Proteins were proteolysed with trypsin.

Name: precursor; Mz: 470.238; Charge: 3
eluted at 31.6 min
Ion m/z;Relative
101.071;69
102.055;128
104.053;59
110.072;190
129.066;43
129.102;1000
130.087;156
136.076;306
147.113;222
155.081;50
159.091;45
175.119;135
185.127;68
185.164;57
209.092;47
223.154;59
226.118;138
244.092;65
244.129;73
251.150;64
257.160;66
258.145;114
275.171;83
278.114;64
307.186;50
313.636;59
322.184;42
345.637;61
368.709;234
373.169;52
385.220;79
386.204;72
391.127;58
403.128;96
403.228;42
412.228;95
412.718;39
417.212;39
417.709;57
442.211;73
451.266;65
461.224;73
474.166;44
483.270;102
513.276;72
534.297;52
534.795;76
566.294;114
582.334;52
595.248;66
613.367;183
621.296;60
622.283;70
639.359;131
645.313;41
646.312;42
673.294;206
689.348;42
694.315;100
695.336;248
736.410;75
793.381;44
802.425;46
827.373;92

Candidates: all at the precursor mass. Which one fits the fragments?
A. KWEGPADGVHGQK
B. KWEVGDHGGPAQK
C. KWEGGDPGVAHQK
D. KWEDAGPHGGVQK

Option: C; peptide: KWEGGDPGVAHQK. b and y ions with a match: 2 for A, 2 for B, 10 for C and 2 for D.

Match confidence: very strong
Interpreted peaks: 147.11: y1 | 275.17: y2 | 412.23: y3 | 483.27: y4 | 582.33: y5 | 639.36: y6 | 736.41: y7 | 368.71: y7^2 | 673.29: b6 | 827.37: b8 | 129.10: y1-H2O | 130.09: y1-NH3 | 257.16: y2-H2O | 258.15: y2-NH3 | 417.21: y8-H2O^2 | 417.71: y8-NH3^2 | 244.09: int EGG | 101.07: immonium Q | 102.06: immonium E | 110.07: immonium H | 159.09: immonium W
Likely co-fragmented peptide: HLNDDVVK (2+, m/z 470.25): 251.15: b2 | 595.25: b5 | 689.35: y6 | 694.32: b6 | 793.38: b7